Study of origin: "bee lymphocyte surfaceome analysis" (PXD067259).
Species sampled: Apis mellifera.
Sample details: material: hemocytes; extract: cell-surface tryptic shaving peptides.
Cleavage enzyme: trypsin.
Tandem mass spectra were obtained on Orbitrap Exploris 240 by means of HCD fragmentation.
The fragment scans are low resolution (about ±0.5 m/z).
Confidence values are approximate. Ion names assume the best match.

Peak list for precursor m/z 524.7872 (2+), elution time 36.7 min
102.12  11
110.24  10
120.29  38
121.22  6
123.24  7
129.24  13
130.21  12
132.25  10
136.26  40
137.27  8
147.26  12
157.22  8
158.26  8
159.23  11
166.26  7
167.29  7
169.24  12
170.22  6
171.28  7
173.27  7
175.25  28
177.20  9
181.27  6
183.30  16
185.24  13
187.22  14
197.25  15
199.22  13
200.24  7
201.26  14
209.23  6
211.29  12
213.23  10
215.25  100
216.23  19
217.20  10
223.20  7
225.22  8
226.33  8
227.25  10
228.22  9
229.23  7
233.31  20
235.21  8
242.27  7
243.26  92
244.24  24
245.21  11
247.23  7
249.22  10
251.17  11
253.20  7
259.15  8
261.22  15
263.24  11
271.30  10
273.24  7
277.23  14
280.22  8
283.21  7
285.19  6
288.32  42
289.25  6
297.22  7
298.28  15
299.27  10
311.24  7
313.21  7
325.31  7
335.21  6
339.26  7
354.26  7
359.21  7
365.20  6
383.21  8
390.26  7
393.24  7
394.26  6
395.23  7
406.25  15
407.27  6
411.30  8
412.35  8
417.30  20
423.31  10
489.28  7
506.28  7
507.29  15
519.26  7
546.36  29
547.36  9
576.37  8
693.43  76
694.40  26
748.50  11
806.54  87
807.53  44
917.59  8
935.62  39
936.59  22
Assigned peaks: 175.25 y1 | 288.32 y2 | 417.30 y3 | 546.36 y4 | 693.43 y5 | 806.54 y6 | 935.62 y7 | 243.26 b2 | 157.22 y1-18 | 271.30 y2-17 | 917.59 y7-18 | 225.22 b2-18 | 215.25 a2 | 120.29 immonium F | 547.36 y4+i | 694.40 y5+i | 807.53 y6+i | 936.59 y7+i
First choice: IEIFEELR
Est. probability: 0.99
Also possible: none found
Precursor error: -0.2 ppm | Protein match: Nuclear pore membrane glycoprotein 210 (LOC100577501, A0A7M7GF90) | Observed mass: 1047.560 Da | Order not fixed by the main ion series: none